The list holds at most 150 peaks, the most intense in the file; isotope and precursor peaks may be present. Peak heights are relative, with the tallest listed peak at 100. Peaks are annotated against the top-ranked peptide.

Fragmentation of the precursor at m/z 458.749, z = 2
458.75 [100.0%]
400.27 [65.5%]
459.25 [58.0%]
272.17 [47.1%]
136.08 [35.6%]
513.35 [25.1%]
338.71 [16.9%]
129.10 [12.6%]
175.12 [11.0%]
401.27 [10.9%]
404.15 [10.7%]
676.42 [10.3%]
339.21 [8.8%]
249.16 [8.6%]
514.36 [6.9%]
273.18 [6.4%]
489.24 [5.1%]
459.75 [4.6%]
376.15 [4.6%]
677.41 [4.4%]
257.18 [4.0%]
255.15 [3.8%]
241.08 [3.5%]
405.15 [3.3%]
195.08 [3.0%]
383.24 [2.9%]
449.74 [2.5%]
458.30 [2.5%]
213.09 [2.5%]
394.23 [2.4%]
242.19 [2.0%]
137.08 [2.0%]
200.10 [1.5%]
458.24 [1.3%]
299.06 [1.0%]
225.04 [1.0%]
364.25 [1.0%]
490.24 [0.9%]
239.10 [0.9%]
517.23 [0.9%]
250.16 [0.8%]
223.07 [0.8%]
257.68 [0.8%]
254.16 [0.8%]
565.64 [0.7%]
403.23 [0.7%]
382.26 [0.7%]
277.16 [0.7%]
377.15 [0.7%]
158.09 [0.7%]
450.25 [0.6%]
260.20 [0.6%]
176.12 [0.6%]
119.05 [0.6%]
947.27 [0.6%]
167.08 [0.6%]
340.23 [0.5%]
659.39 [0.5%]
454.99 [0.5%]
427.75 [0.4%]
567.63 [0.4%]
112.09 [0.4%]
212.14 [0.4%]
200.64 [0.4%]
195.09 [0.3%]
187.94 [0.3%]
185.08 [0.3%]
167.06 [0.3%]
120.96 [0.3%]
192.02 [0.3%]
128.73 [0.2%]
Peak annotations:
112.09  immonium R-NH3
136.08  immonium Y
137.08  immonium Y 13C
158.09  y1-NH3
175.12  y1
176.12  y1 13C
213.09  a2
223.07  b2-H2O
241.08  b2
242.19  internal-IK
249.16  internal-YI-CO
250.16  internal-YI-CO 13C
254.16  y2-H2O
255.15  y2-NH3
257.18  y4++
257.68  y4++ 13C
272.17  y2
273.18  y2 13C
277.16  internal-YI
338.71  y5++
339.21  y5++ 13C
376.15  a3
377.15  a3 13C
382.26  y3-H2O
383.24  y3-NH3
394.23  y6-H2O++
400.27  y3
401.27  y3 13C
403.23  y6++
404.15  b3
405.15  b3 13C
449.74  precursor-H2O++
450.25  precursor-H2O++ 13C
458.75  precursor++
459.25  precursor++ 13C
459.75  precursor++ 13C2
489.24  a4
490.24  a4 13C
513.35  y4
514.36  y4 13C
517.23  b4
659.39  y5-NH3
676.42  y5
677.41  y5 13C
Top candidate: [Gln->pyro-Glu]-QEYIKPR
Posterior probability: 99%
Chemical formula: C42H65N11O12
Share of listed intensity explained: 94%
Cleavages seen: 6 of 6
Organism: Homo sapiens
Measured neutral mass: 915.483 Da

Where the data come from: The sample was prepared from Homo sapiens. Fragmented by HCD.